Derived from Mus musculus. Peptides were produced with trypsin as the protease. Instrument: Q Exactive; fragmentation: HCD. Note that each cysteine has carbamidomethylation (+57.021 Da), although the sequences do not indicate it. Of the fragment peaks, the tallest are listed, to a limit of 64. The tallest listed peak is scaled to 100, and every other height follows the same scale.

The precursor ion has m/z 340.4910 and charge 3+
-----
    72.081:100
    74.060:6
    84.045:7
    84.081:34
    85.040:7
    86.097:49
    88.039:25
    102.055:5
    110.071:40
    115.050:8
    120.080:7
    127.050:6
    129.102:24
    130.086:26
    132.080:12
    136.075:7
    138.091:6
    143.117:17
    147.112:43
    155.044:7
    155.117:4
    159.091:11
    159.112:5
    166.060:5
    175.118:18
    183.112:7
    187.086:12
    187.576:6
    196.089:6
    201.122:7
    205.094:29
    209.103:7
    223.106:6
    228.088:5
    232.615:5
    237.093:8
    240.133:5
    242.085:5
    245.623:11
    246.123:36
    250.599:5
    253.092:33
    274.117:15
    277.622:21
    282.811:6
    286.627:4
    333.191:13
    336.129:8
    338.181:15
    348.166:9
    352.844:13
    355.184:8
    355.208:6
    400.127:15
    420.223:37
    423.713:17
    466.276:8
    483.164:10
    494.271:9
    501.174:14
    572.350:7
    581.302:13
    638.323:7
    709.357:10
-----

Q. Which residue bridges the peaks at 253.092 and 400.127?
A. Difference 147.035, in line with methionine (M) with oxidation (residue mass 147.035).

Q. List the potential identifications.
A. DHM[Oxidation]TVSWK (confidence 99%)

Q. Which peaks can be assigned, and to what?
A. 147.112 y1, 74.060 y1^2+, 333.191 y2, 420.223 y3, 253.092 b2, 127.050 b2^2+, 400.127 b3, 501.174 b4, 129.102 y1-H2O, 130.086 y1-NH3, 336.129 b3-CH4SO, 483.164 b4-H2O, 242.085 b4-H2O^2+, 88.039 a1, 183.112 int TV-H2O, 201.122 int TV, 246.123 int SW-CO, 274.117 int SW, 72.081 Imm-V, 84.081 Imm-K-NH3, 110.071 Imm-H, 159.091 Imm-W
Another precursor seems to contribute: DGIEVHAGDKYR (4+), giving 175.118 y1, 338.181 y2, 466.276 y3, 581.302 y4, 638.323 y5, 709.357 y6